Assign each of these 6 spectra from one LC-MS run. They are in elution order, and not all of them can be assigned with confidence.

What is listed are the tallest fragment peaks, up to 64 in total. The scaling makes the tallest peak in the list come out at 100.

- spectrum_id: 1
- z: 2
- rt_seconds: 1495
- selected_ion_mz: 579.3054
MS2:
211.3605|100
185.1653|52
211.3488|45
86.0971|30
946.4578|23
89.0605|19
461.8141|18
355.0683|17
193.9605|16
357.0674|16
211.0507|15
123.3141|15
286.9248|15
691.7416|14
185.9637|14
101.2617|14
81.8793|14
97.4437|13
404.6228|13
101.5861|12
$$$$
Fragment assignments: nothing assigned
Peptide matches: none found

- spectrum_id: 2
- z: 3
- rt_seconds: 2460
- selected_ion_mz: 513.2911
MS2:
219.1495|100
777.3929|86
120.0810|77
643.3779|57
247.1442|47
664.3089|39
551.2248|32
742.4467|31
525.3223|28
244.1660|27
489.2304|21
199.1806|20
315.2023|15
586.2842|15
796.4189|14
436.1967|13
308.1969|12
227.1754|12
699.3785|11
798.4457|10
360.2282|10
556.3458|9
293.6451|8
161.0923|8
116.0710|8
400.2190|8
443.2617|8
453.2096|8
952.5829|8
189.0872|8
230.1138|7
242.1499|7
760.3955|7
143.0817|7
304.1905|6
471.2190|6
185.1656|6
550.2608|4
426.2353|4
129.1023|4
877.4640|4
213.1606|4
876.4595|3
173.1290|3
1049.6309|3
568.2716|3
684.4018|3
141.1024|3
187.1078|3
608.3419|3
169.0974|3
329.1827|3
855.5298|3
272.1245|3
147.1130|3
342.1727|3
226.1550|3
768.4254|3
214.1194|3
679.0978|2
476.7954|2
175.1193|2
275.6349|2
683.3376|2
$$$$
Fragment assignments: nothing assigned
Peptide matches: no peptide assigned

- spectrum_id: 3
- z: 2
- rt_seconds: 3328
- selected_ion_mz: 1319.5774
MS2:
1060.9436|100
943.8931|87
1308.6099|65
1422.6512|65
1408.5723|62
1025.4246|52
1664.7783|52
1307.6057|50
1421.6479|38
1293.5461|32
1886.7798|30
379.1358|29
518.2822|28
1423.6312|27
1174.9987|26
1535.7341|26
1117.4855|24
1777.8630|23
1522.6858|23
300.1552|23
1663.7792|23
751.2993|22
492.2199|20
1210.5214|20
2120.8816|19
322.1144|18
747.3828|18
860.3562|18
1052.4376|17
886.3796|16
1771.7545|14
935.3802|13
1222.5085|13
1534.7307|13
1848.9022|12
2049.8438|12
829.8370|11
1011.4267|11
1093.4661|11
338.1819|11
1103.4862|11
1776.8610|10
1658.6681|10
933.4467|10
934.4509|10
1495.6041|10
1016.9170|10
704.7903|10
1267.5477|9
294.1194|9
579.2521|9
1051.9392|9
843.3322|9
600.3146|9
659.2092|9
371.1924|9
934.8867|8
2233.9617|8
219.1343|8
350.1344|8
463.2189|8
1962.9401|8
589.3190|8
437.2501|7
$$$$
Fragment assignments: nothing assigned
Peptide matches: none found

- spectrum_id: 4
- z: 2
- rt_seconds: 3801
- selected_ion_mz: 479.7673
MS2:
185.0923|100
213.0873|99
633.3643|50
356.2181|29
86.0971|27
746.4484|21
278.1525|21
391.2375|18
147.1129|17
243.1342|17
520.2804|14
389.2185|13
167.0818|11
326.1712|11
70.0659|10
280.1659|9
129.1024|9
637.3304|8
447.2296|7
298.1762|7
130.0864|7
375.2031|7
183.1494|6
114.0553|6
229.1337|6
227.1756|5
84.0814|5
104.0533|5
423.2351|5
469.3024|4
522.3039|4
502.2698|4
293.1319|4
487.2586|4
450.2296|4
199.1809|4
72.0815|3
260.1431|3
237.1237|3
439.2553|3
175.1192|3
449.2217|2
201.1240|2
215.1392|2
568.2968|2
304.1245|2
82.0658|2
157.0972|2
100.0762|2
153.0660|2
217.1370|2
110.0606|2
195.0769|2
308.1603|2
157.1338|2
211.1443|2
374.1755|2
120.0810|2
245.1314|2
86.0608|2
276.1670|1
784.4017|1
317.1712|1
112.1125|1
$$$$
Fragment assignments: nothing assigned
Peptide matches: no confident match

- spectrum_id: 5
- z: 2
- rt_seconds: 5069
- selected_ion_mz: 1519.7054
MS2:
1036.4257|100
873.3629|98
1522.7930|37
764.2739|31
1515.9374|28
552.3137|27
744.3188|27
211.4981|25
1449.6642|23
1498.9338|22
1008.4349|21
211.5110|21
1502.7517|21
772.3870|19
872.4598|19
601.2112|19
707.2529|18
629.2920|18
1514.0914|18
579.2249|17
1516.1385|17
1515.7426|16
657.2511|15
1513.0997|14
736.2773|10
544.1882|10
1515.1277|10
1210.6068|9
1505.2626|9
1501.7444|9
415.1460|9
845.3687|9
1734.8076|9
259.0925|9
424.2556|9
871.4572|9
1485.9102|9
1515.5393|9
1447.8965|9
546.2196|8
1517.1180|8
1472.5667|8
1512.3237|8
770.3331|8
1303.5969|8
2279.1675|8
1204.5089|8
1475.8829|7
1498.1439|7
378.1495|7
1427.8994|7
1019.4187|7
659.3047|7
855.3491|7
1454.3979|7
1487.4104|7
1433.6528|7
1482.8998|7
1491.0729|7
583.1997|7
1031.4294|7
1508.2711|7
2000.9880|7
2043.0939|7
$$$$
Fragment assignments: nothing assigned
Peptide matches: no peptide assigned

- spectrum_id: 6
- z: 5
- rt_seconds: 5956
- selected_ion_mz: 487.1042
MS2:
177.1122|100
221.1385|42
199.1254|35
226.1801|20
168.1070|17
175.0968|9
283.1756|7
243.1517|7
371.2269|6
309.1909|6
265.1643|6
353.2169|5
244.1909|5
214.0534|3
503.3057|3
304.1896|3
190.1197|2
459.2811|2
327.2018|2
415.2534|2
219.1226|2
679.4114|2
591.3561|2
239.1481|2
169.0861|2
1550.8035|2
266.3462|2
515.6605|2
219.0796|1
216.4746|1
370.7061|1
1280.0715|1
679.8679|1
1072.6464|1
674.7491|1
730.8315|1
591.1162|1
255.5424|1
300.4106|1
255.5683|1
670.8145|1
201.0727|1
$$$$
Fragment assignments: nothing assigned
Peptide matches: no peptide assigned

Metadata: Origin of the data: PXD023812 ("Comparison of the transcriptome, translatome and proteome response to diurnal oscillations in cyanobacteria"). The material is from Synechocystis sp. PCC 6803 substr. GT-I. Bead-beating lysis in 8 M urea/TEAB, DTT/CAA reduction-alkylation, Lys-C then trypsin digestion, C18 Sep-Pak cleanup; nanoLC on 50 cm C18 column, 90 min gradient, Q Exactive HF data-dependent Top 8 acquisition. Experimental condition: strain: PCC 6803 substrain GT-I; material: cells; medium: BG-11; setting: turbidostat photobioreactor, artificial day-night light regime, 7% CO2. Protease for the digest: trypsin. The mass spectrometer used was Q Exactive HF, with HCD as the fragmentation method.